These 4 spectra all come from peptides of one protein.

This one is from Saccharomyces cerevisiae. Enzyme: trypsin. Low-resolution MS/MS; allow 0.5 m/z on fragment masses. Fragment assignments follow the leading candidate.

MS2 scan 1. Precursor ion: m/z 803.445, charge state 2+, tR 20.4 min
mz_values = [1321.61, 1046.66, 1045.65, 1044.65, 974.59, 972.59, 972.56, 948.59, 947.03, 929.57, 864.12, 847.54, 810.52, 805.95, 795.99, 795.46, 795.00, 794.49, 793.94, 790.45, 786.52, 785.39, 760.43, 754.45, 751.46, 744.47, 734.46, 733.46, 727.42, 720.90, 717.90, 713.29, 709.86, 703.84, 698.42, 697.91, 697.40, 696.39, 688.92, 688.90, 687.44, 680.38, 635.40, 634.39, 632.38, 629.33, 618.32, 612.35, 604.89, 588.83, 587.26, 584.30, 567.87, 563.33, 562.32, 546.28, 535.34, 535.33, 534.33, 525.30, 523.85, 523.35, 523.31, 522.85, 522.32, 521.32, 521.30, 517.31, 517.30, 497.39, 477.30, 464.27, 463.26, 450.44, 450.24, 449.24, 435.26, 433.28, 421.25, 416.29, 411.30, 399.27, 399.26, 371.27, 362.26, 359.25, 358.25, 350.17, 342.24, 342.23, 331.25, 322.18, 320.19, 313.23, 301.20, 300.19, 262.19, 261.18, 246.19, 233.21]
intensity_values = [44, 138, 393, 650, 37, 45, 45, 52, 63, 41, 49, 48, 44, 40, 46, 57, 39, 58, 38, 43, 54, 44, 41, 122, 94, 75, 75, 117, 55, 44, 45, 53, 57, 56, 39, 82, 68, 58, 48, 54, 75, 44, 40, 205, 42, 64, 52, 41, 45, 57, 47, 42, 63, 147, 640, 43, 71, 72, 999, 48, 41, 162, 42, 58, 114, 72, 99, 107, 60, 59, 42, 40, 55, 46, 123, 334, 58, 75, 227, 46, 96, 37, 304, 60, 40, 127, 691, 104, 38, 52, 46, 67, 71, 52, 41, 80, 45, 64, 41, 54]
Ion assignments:
261.18,y3 +GGK
358.25,y4 +P
521.30,y5 +Y
634.39,y6 +L
733.46,y7 +V
1044.65,y10 +PTI
342.23,b3 +VIE
399.26,b4 +G
562.32,b5 +Y
760.43,b7 +PT
972.56,b9 +IV
929.57,y9-H2O
371.27,a4
534.33,a5
359.25,y4 isotope
563.33,b5 isotope
635.40,y6 isotope
1045.65,y10 isotope
Proposed peptide: VIEGYPTIVLYPGGK
Certainty: 99%

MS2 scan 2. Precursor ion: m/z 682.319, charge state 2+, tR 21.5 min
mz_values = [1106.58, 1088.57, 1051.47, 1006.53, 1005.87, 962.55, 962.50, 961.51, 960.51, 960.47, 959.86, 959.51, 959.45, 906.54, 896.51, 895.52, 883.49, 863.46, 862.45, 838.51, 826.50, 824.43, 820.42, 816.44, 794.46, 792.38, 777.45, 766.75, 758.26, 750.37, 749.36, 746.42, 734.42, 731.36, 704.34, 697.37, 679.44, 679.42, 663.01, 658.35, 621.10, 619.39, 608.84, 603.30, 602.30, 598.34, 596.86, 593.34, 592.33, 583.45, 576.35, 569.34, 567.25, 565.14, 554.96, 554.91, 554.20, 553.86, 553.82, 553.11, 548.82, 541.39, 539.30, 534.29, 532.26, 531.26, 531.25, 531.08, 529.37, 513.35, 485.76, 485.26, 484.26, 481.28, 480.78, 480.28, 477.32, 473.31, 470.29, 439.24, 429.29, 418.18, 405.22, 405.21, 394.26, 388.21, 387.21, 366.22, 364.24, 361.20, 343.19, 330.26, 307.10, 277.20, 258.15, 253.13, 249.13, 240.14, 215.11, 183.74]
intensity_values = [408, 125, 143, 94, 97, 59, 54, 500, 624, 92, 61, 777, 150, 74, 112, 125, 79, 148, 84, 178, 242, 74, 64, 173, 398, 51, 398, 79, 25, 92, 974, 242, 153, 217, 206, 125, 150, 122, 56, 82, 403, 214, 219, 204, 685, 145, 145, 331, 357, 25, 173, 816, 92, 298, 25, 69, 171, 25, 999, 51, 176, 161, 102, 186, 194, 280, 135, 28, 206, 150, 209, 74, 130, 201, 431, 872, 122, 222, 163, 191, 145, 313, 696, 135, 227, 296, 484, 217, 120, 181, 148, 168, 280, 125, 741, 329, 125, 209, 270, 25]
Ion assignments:
418.18,y3 +HDM[Oxidation]
531.26,y4 +I
602.30,y5 +A
749.36,y6 +F
862.45,y7 +L
959.51,y8 +P
480.28,y8 2+
1106.58,y9 +F
553.82,y9 2+
258.15,b2 +EQ
405.22,b3 +F
731.36,y6-H2O
1088.57,y9-H2O
240.14,b2-H2O
387.21,b3-H2O
484.26,b4-H2O
598.34,b5-NH3
816.44,b7-NH3
603.30,y5 isotope
750.37,y6 isotope
Proposed peptide: EQFPLFAIHDM[Oxidation]
Certainty: 95%

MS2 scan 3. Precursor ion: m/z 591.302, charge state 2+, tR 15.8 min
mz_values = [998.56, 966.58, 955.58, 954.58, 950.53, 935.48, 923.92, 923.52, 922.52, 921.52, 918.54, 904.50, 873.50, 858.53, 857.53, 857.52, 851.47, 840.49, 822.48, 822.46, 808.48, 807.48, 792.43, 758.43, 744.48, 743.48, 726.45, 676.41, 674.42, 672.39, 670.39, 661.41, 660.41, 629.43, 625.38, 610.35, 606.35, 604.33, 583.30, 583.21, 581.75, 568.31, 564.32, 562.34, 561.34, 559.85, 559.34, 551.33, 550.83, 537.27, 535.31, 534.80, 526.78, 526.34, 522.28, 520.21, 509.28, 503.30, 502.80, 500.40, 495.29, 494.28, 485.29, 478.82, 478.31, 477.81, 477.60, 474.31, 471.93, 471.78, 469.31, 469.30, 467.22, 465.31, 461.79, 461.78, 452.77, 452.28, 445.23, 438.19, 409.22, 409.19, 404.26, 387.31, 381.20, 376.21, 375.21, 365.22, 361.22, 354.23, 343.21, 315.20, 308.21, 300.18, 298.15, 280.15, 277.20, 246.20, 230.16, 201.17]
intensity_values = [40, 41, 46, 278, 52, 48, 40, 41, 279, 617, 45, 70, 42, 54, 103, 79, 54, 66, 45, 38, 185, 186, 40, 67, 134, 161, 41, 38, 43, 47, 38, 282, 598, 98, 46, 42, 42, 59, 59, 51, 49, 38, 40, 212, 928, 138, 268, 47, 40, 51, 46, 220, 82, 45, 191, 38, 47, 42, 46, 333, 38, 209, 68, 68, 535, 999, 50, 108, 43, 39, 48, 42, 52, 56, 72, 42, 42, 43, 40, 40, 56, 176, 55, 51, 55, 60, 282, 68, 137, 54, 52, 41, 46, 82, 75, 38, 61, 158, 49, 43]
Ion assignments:
246.20,y2 +AR
361.22,y3 +D
474.31,y4 +I
561.34,y5 +S
660.41,y6 +V
807.48,y7 +F
921.52,y8 +N
534.80,y9 2+ +M[Oxidation]
375.21,b3 +LM[Oxidation]N
522.28,b4 +F
343.21,y3-H2O
904.50,y8-NH3
604.33,b5-NH3
918.54,b8-H2O
494.28,a4
376.21,b3 isotope
562.34,y5 isotope
661.41,y6 isotope
922.52,y8 isotope
Proposed peptide: LM[Oxidation]NFVSIDAR
Certainty: 99%

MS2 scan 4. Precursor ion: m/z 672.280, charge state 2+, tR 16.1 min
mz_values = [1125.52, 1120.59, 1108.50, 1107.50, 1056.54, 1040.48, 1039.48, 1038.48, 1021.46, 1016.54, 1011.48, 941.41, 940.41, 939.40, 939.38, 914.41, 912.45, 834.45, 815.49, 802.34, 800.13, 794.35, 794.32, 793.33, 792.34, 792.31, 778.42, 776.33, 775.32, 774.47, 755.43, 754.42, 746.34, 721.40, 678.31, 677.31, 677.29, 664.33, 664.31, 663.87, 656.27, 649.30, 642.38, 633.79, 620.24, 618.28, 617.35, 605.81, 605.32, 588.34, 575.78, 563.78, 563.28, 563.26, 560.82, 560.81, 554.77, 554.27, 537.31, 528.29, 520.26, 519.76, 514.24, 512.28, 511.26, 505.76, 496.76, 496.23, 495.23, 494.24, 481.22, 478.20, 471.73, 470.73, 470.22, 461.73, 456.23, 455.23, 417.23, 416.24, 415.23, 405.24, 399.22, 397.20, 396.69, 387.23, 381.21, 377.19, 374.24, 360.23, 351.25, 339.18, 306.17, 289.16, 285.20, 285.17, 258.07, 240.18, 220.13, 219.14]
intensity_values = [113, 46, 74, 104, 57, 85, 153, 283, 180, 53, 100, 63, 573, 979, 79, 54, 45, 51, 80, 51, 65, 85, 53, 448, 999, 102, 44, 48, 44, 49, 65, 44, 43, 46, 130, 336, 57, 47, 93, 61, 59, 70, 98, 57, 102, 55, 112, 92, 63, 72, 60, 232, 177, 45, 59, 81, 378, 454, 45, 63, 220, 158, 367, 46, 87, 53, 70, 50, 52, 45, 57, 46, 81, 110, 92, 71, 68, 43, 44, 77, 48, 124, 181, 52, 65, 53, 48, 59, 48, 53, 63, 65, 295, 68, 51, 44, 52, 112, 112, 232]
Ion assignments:
219.14,y2 +AE
306.17,y3 +S
405.24,y4 +V
285.20,b2 +HF
399.22,b3 +N
514.24,b4 +D
677.31,b5 +Y
792.34,b6 +D
939.40,b7 +F
470.22,b7 2+
1038.48,b8 +V
519.76,b8 2+
1125.52,b9 +S
563.28,b9 2+
387.23,y4-H2O
381.21,b3-H2O
1021.46,b8-NH3
1107.50,b9-H2O
678.31,b5 isotope
793.33,b6 isotope
940.41,b7 isotope
1039.48,b8 isotope
Proposed peptide: HFNDYDFVSAE
Certainty: 99%

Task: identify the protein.
Protein disulfide-isomerase (PDI1, P17967).

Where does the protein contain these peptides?
HFNDYDFVSAE (184-194), LMNFVSIDAR (287-296), EQFPLFAIHDM (309-319), VIEGYPTIVLYPGGK (446-460).

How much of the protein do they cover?
Of the 522 residues in the protein, the peptides cover 47, or 9%.